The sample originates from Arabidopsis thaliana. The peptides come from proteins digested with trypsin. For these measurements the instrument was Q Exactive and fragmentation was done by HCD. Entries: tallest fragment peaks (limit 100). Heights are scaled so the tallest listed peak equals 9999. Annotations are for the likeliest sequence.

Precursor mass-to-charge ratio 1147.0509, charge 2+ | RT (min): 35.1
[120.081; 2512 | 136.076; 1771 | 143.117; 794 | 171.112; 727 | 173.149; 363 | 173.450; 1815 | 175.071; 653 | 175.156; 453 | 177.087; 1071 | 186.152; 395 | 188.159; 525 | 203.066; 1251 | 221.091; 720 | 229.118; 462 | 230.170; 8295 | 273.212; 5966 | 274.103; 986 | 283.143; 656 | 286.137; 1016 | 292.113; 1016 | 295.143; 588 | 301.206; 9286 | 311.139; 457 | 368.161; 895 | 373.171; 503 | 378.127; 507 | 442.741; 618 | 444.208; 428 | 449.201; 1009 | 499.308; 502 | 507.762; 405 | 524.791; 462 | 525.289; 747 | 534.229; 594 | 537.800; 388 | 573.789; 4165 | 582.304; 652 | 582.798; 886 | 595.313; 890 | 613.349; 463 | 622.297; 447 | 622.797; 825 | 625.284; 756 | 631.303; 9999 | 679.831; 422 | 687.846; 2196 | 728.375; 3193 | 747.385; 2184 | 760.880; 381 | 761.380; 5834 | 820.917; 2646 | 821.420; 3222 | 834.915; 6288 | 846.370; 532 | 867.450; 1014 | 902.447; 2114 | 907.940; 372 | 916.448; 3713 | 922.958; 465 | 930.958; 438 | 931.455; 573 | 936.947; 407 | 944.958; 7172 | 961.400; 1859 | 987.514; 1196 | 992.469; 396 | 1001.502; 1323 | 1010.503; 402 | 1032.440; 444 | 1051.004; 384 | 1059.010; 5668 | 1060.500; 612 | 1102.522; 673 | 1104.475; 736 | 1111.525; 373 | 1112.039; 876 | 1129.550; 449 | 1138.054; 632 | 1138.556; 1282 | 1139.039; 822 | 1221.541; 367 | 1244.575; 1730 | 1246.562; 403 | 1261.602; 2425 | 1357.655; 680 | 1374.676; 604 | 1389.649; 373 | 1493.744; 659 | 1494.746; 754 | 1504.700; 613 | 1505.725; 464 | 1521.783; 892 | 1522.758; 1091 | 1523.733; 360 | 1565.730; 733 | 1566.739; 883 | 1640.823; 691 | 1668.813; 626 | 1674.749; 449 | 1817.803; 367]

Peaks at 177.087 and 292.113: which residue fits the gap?
The residue mass of aspartate (D) is 115.027, which matches the gap of 115.026.

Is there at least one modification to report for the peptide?
Yep: a TMT 6/10/11-plex tag on the N-terminus.

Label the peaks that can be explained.
120.081 → Imm-F
136.076 → Imm-Y
143.117 → GI-CO internal
171.112 → GI internal
175.071 → DS-CO internal
177.087 → y2
203.066 → DS internal
221.091 → YG internal
229.118 → DL internal
230.170 → whole tag
273.212 → a1
274.103 → y3-H2O
283.143 → FY-CO internal
286.137 → GID internal
292.113 → y3
295.143 → FF internal
301.206 → b1
311.139 → FY internal
368.161 → FYG internal
373.171 → GIDS internal
378.127 → FDD internal
444.208 → y5-H2O
449.201 → YGID internal
499.308 → b3
534.229 → DRFD internal
613.349 → b4
622.297 → b9-H2O(2+)
622.797 → b9-NH3(2+)
625.284 → y6
631.303 → b9(2+)
687.846 → b10(2+)
728.375 → b5
761.380 → b11(2+)
834.915 → b12(2+)
867.450 → b6-NH3
907.940 → b13-NH3(2+)
916.448 → b13(2+)
944.958 → b14(2+)
1001.502 → b15(2+)
1059.010 → b16(2+)
1102.522 → b17(2+)
1129.550 → b8-NH3
1138.054 → precursor-H2O(2+)
1138.556 → precursor-H2O(2+) 13C
1244.575 → b9-NH3
1261.602 → b9
1357.655 → b10-NH3
1374.676 → b10
1565.730 → y13
1566.739 → y13 13C
1640.823 → a12
1668.813 → b12

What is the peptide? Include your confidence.
[TMT6plex]-APTNDRFDDLFFYGIDSA, probability 0.99

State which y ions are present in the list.
y2, y3, y6 and y13.

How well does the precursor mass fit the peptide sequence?
The error is -1.3 ppm relative to the theoretical m/z of 1147.0524.

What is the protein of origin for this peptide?
Thiohydroximate-O-sulfate sulfur/sulfate-lyase (nitrile-forming) NSP1 (NSP1, Q9SDM9), residues 453 to 470 (other genes whose proteins hold it: 5).

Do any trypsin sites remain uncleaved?
The number of missed sites is 1: after R6.